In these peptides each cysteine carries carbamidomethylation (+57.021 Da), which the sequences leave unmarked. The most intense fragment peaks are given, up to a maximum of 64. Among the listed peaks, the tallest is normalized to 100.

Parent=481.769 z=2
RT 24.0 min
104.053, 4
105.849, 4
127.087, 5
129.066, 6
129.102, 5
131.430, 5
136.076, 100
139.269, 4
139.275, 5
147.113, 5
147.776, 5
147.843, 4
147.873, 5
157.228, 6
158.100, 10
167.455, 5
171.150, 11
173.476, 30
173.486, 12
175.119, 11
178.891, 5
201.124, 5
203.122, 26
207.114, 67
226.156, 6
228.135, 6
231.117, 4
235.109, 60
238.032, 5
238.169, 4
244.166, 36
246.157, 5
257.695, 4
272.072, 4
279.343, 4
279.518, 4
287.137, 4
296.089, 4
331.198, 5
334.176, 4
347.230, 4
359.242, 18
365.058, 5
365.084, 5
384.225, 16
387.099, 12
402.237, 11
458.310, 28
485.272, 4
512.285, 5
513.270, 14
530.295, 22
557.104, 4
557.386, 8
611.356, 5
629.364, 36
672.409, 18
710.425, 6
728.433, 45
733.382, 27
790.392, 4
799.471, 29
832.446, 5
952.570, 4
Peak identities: 129.102: y1-H2O; 136.076: immonium Y; 147.113: y1; 207.114: a2; 226.156: y2-H2O; 228.135: int VQ; 235.109: b2; 244.166: y2; 287.137: int QGT; 334.176: b3; 384.225: y4-H2O; 402.237: y4; 512.285: y5-H2O; 513.270: y5-NH3; 530.295: y5; 611.356: y6-H2O; 629.364: y6; 710.425: y7-H2O; 728.433: y7; 799.471: y8
Ranking:
  YAVVQGTPK (confidence 0.99)
Theoretical neutral mass: 961.5233 Da
Matched intensity: 57%
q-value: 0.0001
Taxon: Nitratidesulfovibrio vulgaris
Neutral mass: 961.523 Da
Residues whose order the peaks leave open: G6-T7

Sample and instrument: Species sampled: Nitratidesulfovibrio vulgaris str. Hildenborough. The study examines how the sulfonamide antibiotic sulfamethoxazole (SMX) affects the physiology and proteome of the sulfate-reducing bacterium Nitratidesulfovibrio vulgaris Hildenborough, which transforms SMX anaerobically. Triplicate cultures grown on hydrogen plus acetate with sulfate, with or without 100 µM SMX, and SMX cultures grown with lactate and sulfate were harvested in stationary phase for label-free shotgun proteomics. The sample: strain: Hildenborough DSM 644; material: whole cell pellet; treatment: no sulfamethoxazole; dose: 0 µM; medium: hydrogen, acetate, sulfate; time: day 31, late stationary phase; extract: tryptic digest of crude extract. Digestion: trypsin. Note that the data were acquired on Orbitrap Fusion with HCD fragmentation.